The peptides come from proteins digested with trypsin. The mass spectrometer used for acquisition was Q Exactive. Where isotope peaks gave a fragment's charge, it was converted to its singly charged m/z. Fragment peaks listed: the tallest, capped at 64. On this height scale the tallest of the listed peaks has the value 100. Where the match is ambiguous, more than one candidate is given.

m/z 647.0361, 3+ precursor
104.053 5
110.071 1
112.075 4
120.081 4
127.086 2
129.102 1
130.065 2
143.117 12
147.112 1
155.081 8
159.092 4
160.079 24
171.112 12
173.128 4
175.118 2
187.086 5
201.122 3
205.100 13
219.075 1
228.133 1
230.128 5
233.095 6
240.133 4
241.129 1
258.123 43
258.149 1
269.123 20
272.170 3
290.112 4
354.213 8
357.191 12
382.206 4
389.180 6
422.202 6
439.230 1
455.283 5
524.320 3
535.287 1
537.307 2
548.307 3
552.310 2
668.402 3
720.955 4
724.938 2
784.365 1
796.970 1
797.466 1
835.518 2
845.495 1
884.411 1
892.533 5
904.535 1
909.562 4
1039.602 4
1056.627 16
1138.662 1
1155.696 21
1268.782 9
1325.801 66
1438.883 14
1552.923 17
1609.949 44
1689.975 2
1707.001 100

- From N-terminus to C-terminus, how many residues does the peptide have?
  18 amino acid residues.

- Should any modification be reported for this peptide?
  No modification to report.

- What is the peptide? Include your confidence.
  * MTPGNLGIVFGPTLLRPR: 99%

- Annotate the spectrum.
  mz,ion
1707.00,y16
1325.80,y12
1609.95,y15
1155.70,y10
269.12,PGN internal
1552.92,y14
1056.63,y9
1438.88,y13
205.10,a2
171.11,LG internal
143.12,LG-28 internal
1268.78,y11
155.08,PG internal
233.10,b2
455.28,y8(2+)
892.53,y8-17
104.05,imm. M
909.56,y8
382.21,PGNL internal
1039.60,y9-17
120.08,imm. F
272.17,y2
835.52,y7-17
1689.98,y16-17
175.12,y1
127.09,PG-28 internal
552.31,PGNLGI internal
228.13,NL internal
904.54,y17(2+)
845.50,y16-17(2+)
797.47,y15-17(2+) iso1
439.23,PGNLG internal
1138.66,y10-17
796.97,y15-17(2+)

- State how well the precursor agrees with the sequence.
  The calculated m/z is 647.0364, so the error is -0.4 ppm.